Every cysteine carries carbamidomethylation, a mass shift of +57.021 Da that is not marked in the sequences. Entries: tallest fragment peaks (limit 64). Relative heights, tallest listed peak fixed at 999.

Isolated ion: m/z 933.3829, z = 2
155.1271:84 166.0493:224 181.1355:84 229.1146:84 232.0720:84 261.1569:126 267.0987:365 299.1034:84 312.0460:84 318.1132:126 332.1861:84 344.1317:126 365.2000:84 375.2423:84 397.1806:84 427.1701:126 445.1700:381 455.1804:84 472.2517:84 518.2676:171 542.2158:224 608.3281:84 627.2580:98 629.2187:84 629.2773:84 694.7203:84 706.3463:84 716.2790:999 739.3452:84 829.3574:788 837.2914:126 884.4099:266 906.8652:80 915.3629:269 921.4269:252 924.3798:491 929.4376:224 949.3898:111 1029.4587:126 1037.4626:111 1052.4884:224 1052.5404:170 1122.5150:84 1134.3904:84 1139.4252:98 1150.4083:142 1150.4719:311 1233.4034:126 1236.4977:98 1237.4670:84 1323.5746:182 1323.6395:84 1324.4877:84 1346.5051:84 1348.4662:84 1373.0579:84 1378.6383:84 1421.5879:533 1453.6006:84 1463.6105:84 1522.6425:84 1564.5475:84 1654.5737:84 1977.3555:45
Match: DNNTPS[Phospho]QSIISSSTSTM[Oxidation]
Chance of being right: 0.55
Competing matches: DNNTPSQS[Phospho]IISSSTSTM[Oxidation], 0.40
Same sequence; the site is what is uncertain.
Peak annotations, assuming the first:
y2	267.0987
b4	445.1700
y4	455.1804
b5	542.2158
y7	716.2790
y8	829.3574
b7	837.2914
prec-H2O(2+)	924.3798
y10	1029.4587
b10-H3PO4	1052.4884
b10	1150.4719
y13	1421.5879
y14	1522.6425

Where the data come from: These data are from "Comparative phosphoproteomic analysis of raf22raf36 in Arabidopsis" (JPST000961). Source species: Arabidopsis thaliana. Proteins were digested with trypsin. The measurements were made on TripleTOF 5600.